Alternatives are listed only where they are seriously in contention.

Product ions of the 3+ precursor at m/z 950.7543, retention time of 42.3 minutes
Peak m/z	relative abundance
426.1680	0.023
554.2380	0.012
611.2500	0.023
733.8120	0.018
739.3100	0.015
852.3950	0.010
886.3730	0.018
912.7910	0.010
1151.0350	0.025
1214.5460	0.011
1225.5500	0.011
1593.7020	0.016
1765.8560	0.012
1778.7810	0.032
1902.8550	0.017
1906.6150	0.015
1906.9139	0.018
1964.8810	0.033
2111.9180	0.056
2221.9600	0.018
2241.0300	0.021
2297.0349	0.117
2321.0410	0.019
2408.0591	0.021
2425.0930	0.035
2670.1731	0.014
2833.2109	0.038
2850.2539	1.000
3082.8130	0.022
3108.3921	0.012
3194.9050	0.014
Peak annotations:
y12+: 1593.7020
y14+: 1778.7810
y15+: 1964.8810
y16+: 2111.9180
y18+: 2297.0349
y19+: 2425.0930
b3+: 426.1680
b4+: 554.2380
b5+: 611.2500
b6+: 739.3100
b7+: 886.3730
b18+: 2321.0410
y13-H2O++: 852.3950
y17-H2O+: 2221.9600
y19-NH3+: 2408.0591
p+: 2850.2539
Best candidate: [-17.0265]-QWQQGQFWGQKPWSQHYHQGYY (90%)
Matched intensity: 85%
Bond coverage: 8 of 21
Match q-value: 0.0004
Protein's organism: Homo sapiens
Precursor neutral mass: 2849.241 Da

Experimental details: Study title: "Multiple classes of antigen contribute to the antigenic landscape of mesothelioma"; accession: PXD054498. The biological source of the sample is Homo sapiens. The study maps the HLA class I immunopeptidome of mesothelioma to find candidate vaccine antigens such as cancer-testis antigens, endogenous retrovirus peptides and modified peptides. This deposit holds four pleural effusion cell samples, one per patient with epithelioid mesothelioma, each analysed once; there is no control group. The sample: material: pleural effusion cells; clinical group: epithelioid malignant pleural mesothelioma; extract: HLA class I peptides (W6/32 immunoprecipitation). Protease: none. The instrument in this experiment was Bruker Daltonics timsTOF series.